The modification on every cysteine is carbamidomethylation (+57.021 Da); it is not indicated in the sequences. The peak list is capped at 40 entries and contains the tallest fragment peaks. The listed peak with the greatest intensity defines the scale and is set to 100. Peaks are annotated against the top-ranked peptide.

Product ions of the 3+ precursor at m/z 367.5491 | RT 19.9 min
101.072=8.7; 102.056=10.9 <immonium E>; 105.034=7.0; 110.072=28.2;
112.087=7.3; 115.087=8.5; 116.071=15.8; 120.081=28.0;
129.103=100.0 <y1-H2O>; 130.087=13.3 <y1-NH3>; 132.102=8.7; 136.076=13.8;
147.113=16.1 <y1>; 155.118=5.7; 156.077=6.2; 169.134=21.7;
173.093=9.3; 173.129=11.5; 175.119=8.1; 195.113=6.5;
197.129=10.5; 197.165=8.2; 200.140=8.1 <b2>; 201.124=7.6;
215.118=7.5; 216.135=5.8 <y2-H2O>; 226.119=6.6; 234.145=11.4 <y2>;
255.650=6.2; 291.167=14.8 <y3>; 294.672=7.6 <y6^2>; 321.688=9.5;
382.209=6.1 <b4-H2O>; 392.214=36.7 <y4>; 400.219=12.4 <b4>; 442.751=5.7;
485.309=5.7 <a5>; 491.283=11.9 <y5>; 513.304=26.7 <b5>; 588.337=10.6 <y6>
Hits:
1. KAAELPVTGSK (0.99)
Elemental formula: C48H85N13O16
Calculated mass: 1099.6237 Da
Precursor error: +1.6 ppm
Matched intensity: 54%
Bonds covered: 8 of 10
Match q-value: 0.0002
Measured neutral mass: 1099.625 Da

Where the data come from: The analysed material came from Macrostomum lignano. The study identifies the proteins behind temporary adhesion in the flatworm Macrostomum lignano. Adhesive footprints from intact and tail-amputated worms, deglycosylated tail tissue, and lectin PNA pull-downs with blocked-lectin controls were analysed by LC-MS/MS after digestion with different proteases. For digestion, Lys-N was used. Instrument = Q Exactive; fragmentation = HCD.